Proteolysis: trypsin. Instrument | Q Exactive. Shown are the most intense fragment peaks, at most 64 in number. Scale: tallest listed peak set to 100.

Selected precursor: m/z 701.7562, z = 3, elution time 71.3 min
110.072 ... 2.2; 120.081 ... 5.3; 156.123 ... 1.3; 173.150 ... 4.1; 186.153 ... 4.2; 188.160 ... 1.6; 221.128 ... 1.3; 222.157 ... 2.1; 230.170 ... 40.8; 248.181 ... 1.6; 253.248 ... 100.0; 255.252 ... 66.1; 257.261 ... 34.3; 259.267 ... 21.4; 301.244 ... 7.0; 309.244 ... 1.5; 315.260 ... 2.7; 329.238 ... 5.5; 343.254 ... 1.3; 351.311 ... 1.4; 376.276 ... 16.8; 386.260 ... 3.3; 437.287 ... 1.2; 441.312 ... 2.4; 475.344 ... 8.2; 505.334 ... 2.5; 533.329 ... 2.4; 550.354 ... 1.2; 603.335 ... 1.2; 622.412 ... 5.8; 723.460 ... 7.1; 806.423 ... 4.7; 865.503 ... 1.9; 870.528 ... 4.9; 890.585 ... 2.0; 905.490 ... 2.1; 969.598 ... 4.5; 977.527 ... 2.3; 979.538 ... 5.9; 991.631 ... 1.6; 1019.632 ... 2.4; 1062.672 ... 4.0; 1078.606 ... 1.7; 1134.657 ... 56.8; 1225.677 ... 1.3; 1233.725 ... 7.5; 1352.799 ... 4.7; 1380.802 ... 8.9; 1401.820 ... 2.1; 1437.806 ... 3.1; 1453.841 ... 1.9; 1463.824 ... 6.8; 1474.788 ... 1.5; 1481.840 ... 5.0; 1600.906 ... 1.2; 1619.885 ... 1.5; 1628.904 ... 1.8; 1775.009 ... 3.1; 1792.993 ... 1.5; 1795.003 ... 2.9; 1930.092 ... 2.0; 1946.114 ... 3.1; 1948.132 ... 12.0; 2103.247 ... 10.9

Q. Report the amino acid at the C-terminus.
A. K (lysine).

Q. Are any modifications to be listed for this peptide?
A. Yes. Mods: a TMT 6/10/11-plex tag on the N-terminus, a TMT 6/10/11-plex tag on K4 and a TMT 6/10/11-plex tag on K12.

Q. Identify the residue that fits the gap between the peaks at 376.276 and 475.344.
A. Measured gap 99.068 versus residue mass 99.068: a match to valine (V).

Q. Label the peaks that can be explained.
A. [(376.276, "y1 +K(tmt)"), (475.344, "y2 +V"), (622.412, "y3 +F"), (723.460, "y4 +T"), (870.528, "y5 +F"), (969.598, "y6 +V"), (1775.009, "y11"), (329.238, "b1 +(tmt)-V"), (386.260, "b2 +G"), (533.329, "b3 +F"), (890.585, "b4 +K(tmt)"), (1019.632, "b5 +E"), (1134.657, "b6 +D"), (1233.725, "b7 +V"), (1380.802, "b8 +F"), (1481.840, "b9 +T"), (1628.904, "b10 +F"), (437.287, "b4-NH3 2+"), (1463.824, "b9-H2O"), (301.244, "a1"), (505.334, "a3"), (991.631, "a5"), (1352.799, "a8"), (1453.841, "a9"), (1600.906, "a10"), (2103.247, "prec"), (120.081, "immonium F"), (230.170, "intact tag")]

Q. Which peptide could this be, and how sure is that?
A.
- (tmt)-VGFK(tmt)EDVFTFVK(tmt) - 99%

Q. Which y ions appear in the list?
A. y1, y2, y3, y4, y5, y6 and y11.